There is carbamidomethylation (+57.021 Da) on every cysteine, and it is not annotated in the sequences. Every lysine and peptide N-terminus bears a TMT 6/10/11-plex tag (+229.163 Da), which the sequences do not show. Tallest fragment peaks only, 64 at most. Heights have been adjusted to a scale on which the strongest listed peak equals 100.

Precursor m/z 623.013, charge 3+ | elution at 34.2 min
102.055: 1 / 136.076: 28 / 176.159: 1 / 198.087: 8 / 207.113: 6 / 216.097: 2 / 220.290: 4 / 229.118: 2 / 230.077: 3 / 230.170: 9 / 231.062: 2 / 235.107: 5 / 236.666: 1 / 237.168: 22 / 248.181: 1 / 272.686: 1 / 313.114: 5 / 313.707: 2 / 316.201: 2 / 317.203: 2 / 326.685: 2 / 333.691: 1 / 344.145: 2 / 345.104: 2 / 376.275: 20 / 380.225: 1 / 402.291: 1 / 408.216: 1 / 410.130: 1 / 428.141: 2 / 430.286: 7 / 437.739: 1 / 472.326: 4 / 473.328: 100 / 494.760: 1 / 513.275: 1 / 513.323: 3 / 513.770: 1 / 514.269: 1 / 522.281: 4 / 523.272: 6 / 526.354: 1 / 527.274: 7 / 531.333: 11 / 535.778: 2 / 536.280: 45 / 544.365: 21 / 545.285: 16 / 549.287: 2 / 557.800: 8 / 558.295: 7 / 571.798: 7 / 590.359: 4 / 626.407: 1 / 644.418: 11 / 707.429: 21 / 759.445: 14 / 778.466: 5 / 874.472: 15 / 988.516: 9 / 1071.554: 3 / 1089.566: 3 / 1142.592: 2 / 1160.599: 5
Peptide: SITLDDNTAYAPK
Posterior probability: 0.99
Modifications: only the fixed ones
Calculated monoisotopic mass: 1866.0140 Da
Residues the ladder does not order: none
Peak labels: [(473.328, "y2"), (136.076, "imm Y"), (237.168, "y2(2+)"), (707.429, "y4"), (544.365, "y3"), (376.275, "y1"), (874.472, "b6"), (759.445, "b5"), (644.418, "b4"), (531.333, "b3"), (230.170, "whole tag"), (988.516, "b7"), (198.087, "internal NT-18"), (430.286, "b2"), (207.113, "internal AY-28"), (235.107, "internal AY"), (778.466, "y5"), (1160.599, "b9"), (513.323, "b3-18"), (230.077, "internal DN"), (1071.554, "b8-18"), (1089.566, "b8"), (231.062, "internal DD"), (317.203, "b1"), (229.118, "internal LD"), (345.104, "internal DDN"), (216.097, "internal NT"), (1142.592, "b9-18"), (344.145, "internal LDD"), (526.354, "y3-18"), (272.686, "y3(2+)"), (626.407, "b4-18"), (402.291, "a2")]

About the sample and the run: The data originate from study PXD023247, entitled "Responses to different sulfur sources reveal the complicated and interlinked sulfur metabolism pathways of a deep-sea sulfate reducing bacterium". The origin of the sample is Oceanidesulfovibrio marinus. Sample details: run type: fraction series; strain: CS1; material: cells. Peptides were produced with trypsin as the protease. Tandem mass spectra were obtained on Q Exactive Plus by means of HCD fragmentation.